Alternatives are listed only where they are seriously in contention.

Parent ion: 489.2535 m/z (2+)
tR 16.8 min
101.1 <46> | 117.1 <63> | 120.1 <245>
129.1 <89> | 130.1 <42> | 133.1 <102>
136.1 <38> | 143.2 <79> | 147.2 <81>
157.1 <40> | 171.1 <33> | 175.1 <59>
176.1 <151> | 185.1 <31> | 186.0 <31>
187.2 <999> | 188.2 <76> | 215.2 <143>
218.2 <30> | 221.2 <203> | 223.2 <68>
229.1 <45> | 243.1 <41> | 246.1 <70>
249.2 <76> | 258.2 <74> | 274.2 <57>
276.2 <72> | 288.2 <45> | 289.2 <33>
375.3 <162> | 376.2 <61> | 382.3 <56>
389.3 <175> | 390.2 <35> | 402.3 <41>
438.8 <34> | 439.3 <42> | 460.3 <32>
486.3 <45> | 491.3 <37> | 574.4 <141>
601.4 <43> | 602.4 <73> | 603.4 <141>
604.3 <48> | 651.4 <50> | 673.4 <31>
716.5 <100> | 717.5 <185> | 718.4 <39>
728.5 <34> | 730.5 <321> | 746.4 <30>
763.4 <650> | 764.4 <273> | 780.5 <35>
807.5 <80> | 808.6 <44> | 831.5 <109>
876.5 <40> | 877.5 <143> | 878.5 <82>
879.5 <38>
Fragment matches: y1-H2O = 129.1, y1 = 147.2, a2 = 187.2, b2 = 215.2, y2-H2O = 258.2, y2 = 276.2, y3 or b3 = 375.3, y7^2 = 438.8, a4 = 460.3, y5 = 603.4, y5+i = 604.3, y6-NH3 = 746.4, y6 = 763.4, y6+i = 764.4, b7 = 831.5, y7 = 876.5
Call: TLC(cam)IDVEK
Match probability: 99%
Runners-up: none found
Calculated monoisotopic mass: 976.4899 Da | Precursor error: +2.6 ppm | Cleavages seen: 5 of 7 | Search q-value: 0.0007 | Protein match: Glutamine--scyllo-inositol transaminase (Nmar_0132, A9A1R1)

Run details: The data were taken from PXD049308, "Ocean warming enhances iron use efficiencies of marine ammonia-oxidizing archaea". The sample derives from Nitrosopumilus maritimus SCM1. Experimental condition: strain: SCM1; material: whole cells; medium: trace metal clean medium with 1 mM ammonia. Protease used: trypsin. The instrument used was Orbitrap Fusion. Low-resolution MS/MS; allow 0.5 m/z on fragment masses.